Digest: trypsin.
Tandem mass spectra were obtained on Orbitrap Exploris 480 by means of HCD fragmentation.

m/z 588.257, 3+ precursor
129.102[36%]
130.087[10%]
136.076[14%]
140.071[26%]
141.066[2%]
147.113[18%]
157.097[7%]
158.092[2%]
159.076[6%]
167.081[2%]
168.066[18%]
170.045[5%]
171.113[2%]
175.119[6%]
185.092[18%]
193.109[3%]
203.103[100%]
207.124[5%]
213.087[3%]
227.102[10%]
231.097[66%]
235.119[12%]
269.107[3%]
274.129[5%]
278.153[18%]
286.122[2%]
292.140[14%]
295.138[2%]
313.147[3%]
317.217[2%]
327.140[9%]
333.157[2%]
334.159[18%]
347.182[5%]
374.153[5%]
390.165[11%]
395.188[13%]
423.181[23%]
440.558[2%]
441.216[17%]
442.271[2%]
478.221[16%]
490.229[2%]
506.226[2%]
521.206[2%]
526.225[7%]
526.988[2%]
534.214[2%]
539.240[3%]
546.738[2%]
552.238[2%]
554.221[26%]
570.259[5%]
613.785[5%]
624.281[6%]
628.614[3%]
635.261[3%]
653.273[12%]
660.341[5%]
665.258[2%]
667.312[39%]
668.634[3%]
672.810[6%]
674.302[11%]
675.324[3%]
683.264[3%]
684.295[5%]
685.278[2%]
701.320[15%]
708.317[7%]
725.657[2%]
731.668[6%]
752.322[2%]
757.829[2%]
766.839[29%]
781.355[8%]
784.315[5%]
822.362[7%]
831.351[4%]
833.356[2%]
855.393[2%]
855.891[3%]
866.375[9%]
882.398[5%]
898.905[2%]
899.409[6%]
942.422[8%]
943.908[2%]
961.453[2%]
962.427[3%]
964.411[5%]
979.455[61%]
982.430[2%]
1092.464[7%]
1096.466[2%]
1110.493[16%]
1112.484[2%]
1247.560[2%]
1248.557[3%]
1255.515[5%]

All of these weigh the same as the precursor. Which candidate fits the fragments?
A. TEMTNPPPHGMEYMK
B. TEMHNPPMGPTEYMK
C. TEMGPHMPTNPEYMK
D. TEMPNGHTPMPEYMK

Result: C, TEMGPHMPTNPEYMK. Totals of matched b and y ions: 8 for A, 10 for B, 22 for C and 11 for D.

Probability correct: 0.99
Ions assigned: 129.102 -> y1-H2O+; 130.087 -> y1-NH3+; 136.076 -> imm Y; 147.113 -> y1+; 203.103 -> a2+; 207.124 -> int. PH-CO; 213.087 -> b2-H2O+; 227.102 -> int. PE; 231.097 -> b2+; 235.119 -> int. PH; 269.107 -> int. HM; 278.153 -> y2+; 286.122 -> int. MGP; 292.140 -> int. GPH; 327.140 -> b6++; 334.159 -> y5++; 390.165 -> int. PEY; 423.181 -> int. MGPH; 441.216 -> y3+; 490.229 -> y8++; 521.206 -> int. PEYM; 570.259 -> y4+; 624.281 -> y10++; 635.261 -> b6-H2O+; 653.273 -> b6+; 667.312 -> y5+; 672.810 -> y11++; 701.320 -> y12++; 757.829 -> y13-H2O++; 766.839 -> y13++; 781.355 -> y6+; 784.315 -> b7+; 822.362 -> y14-H2O++; 831.351 -> y14++; 882.398 -> y7+; 961.453 -> y8-H2O+; 962.427 -> y8-NH3+; 964.411 -> b9-H2O+; 979.455 -> y8+; 1096.466 -> b10+; 1110.493 -> y9+; 1247.560 -> y10+; 1248.557 -> y10+ M+1